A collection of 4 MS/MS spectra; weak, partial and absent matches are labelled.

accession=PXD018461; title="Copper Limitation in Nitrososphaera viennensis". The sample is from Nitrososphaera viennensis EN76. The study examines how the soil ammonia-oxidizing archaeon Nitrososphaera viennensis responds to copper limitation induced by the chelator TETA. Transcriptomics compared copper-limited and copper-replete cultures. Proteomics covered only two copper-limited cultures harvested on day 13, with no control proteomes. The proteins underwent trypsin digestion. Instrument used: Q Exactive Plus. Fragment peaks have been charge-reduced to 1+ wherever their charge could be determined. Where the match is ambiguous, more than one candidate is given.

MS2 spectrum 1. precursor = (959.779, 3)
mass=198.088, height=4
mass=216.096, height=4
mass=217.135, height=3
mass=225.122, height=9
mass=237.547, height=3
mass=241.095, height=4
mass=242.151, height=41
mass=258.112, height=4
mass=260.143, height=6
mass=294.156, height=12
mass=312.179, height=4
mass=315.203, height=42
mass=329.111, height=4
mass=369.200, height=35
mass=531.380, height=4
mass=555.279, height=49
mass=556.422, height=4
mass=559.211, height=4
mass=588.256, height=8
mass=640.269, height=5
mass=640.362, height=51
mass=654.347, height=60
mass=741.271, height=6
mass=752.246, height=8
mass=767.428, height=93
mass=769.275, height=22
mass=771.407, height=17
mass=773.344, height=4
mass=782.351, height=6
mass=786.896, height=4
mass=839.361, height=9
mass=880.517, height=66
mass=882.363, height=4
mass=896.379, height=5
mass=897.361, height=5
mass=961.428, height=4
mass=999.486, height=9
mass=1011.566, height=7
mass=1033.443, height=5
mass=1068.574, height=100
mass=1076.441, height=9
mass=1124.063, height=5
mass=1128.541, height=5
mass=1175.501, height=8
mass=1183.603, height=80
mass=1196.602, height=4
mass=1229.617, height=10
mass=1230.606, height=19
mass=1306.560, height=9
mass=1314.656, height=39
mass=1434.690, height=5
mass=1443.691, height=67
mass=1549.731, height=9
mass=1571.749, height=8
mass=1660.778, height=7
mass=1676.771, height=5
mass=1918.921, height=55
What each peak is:
* 241.095 = b2-18
* 260.143 = int. MK
* 294.156 = int. GHV
* 312.179 = y2
* 369.200 = y3
* 555.279 = y4
* 588.256 = b10^2
* 654.347 = y5
* 752.246 = b6-17
* 767.428 = y6
* 769.275 = b6
* 773.344 = b13-18^2
* 782.351 = b13^2
* 839.361 = b14-17^2
* 880.517 = y7
* 882.363 = b7
* 896.379 = b15-18^2
* 1011.566 = y8
* 1068.574 = y9
* 1076.441 = b9
* 1175.501 = b10
* 1183.603 = y10
* 1306.560 = b11
* 1314.656 = y11
* 1443.691 = y12
Putative IDs:
- [+43.0058]-SQDEEHIGHVMKEMDGMIIVWGHR (prob. 0.70)
- other (prob. 0.30)

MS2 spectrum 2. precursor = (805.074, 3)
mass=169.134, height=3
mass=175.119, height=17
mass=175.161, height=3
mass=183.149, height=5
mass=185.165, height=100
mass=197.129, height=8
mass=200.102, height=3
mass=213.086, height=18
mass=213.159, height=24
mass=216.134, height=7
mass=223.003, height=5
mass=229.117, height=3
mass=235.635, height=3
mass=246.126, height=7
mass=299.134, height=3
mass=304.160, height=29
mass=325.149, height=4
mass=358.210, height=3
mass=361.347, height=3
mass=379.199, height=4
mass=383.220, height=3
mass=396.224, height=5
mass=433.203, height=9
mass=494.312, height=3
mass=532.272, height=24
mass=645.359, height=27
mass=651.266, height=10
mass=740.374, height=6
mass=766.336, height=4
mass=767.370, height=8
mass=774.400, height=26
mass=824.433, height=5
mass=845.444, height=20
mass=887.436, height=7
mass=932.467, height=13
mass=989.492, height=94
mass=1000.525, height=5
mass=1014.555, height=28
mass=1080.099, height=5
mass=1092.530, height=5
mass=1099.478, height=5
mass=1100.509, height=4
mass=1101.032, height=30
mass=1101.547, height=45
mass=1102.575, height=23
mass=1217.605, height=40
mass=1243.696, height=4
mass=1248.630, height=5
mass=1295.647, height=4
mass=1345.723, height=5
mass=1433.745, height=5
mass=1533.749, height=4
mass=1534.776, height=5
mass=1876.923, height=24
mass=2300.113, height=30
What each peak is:
* 175.119 = y1
* 185.165 = a2
* 213.159 = b2
* 216.134 = int. SK
* 229.117 = int. LD
* 304.160 = y2
* 325.149 = int. N[-17.0265]NL
* 433.203 = y3
* 532.272 = y4
* 645.359 = y5
* 767.370 = b7
* 774.400 = y6
* 845.444 = y7
* 932.467 = y8
* 989.492 = y9
* 1092.530 = y20-17^2
* 1101.032 = y20^2
* 1102.575 = y10
* 1217.605 = y11
* 1876.923 = y17
* 2300.113 = y21
Putative IDs:
- IVN[-17.0265]NLDDLTSKDLGSAELVEER (prob. 0.35)
- IVNN[-17.0265]LDDLTSKDLGSAELVEER (prob. 0.35)
- other (prob. 0.30)

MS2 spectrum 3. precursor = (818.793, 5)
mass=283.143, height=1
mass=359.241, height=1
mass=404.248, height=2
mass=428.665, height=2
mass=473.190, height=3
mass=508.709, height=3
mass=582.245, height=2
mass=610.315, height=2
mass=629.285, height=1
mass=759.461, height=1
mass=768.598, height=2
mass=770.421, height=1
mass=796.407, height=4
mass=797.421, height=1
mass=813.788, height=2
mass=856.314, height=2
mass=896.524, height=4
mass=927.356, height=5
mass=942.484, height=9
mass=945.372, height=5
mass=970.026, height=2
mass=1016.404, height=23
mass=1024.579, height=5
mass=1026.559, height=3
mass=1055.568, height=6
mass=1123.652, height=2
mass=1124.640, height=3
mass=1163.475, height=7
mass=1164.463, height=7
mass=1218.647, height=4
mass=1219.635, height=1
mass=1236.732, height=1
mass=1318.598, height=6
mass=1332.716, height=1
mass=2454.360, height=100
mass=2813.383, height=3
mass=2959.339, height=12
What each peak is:
* 359.241 = y3
* 428.665 = b8-18^2
* 473.190 = b9^2
* 508.709 = b10^2
* 582.245 = b11^2
* 796.407 = y7
* 927.356 = b9-18
* 945.372 = b9
* 1016.404 = b10
* 1163.475 = b11
* 1318.598 = y12
Putative IDs:
- HNFSGDESAAFLANMDTLKIHLM[+15.9949]LVGGNYMGNHELAR (prob. 0.30)
- HNFSGDESAAFLANM[+15.9949]DTLKIHLMLVGGNYMGNHELAR (prob. 0.25)
- other (prob. 0.45)

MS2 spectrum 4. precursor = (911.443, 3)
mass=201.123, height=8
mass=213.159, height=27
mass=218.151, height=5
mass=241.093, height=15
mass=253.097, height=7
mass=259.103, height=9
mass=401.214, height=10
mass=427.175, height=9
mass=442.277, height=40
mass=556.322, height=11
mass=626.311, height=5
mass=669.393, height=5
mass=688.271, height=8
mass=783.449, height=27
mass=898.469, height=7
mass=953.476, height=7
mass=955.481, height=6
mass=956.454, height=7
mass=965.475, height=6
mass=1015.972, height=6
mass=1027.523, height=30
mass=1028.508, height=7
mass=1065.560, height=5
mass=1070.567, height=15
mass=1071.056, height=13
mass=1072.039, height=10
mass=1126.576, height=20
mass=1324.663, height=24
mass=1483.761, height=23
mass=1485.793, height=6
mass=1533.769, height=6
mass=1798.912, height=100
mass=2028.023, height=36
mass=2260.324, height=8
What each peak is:
* 213.159 = int. IV
* 241.093 = b3-18
* 259.103 = b3
* 427.175 = b4-18
* 442.277 = y4
* 556.322 = y5
* 669.393 = y6
* 688.271 = b6-17
* 783.449 = y7
* 898.469 = y8
* 955.481 = y17-18^2
* 1027.523 = y9
* 1070.567 = y19^2
* 1126.576 = y10
* 1483.761 = y13
* 1798.912 = y16
Putative IDs:
- NGSWM[+15.9949]IVEPFANDKVEDNLNPLGR with an M+1 precursor (prob. 0.90)
Monoisotopic mass: 2730.3072 Da
Explained intensity: 67%
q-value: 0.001
Source protein: Methyltransferase type 12 (NVIE_007040, A0A060HHA2)
Organism: Nitrososphaera viennensis